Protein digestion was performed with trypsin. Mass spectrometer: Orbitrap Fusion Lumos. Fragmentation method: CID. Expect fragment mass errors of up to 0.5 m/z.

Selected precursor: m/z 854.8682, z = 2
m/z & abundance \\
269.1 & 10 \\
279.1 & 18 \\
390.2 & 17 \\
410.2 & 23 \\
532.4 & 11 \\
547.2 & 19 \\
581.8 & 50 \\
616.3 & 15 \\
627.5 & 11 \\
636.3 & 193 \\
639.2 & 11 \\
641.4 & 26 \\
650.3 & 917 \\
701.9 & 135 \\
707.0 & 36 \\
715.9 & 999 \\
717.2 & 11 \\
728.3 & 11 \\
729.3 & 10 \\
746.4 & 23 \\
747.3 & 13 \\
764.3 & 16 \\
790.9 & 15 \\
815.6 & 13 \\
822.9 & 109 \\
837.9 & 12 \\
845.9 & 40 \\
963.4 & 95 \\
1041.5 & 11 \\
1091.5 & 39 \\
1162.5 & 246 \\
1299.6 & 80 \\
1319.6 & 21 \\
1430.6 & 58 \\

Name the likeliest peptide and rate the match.
[TMT6plex]-C[Carbamidomethyl]PEMTDQAHMPY
Posterior probability: 99%

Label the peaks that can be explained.
m/z 279.1: y2
m/z 390.2: b1
m/z 410.2: y3
m/z 547.2: y4
m/z 616.3: b3
m/z 641.4: b9-H2O^2
m/z 650.3: b9^2
m/z 707.0: b10-H2O^2
m/z 715.9: b10^2
m/z 746.4: y6
m/z 845.9: p-H2O^2
m/z 963.4: b6
m/z 1091.5: b7
m/z 1162.5: b8
m/z 1299.6: b9
m/z 1319.6: y11
m/z 1430.6: b10

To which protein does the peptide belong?
Cytochrome P450 2D1 (Cyp2d1, P10633), residues 347 to 358; it is shared, with other genes numbering 2.